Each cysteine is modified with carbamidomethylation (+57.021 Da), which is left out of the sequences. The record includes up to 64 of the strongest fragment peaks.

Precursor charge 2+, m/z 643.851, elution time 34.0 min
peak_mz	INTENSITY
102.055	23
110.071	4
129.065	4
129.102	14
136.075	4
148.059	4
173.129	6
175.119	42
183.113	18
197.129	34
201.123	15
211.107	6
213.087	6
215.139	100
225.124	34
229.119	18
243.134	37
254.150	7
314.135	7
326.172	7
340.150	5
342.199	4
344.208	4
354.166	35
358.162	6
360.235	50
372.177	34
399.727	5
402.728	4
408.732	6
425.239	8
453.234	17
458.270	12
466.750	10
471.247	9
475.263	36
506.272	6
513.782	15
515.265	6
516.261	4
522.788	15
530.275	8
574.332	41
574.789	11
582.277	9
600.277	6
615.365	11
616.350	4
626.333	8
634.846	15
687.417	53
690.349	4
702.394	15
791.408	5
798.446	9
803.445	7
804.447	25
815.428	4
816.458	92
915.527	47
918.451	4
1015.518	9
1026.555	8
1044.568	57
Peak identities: 102.06 is a1; 175.12 is y1; 201.12 is EV-28 internal; 211.11 is EV-18 internal; 215.14 is a2; 225.12 is b2-18; 229.12 is EV internal; 243.13 is b2; 340.15 is EVE-18 internal; 344.21 is y6(2+); 354.17 is b3-18; 358.16 is EVE internal; 360.24 is y3; 372.18 is b3; 399.73 is y7-18(2+); 408.73 is y7(2+); 453.23 is b4-18; 458.27 is y8(2+); 471.25 is b4; 475.26 is y4; 513.78 is y9-18(2+); 522.79 is y9(2+); 574.33 is y5; 582.28 is b5-18; 634.85 is precursor-18(2+); 687.42 is y6; 798.45 is y7-18; 816.46 is y7; 915.53 is y8; 1026.56 is y9-18; 1044.57 is y9
Match: EIEVELVDGKR [99%]
Chemical formula: C55H95N15O20 | Share of listed intensity explained: 75% | Bonds covered: 8 of 10 | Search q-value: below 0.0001 | Protein's organism: Frankia alni

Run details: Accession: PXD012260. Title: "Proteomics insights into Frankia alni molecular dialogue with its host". The specimen is from Frankia alni ACN14a. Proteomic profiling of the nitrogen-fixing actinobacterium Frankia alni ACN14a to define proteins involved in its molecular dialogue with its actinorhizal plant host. The sample: strain: ACN14a. Digestion of the proteins employed trypsin. The instrument was Q Exactive.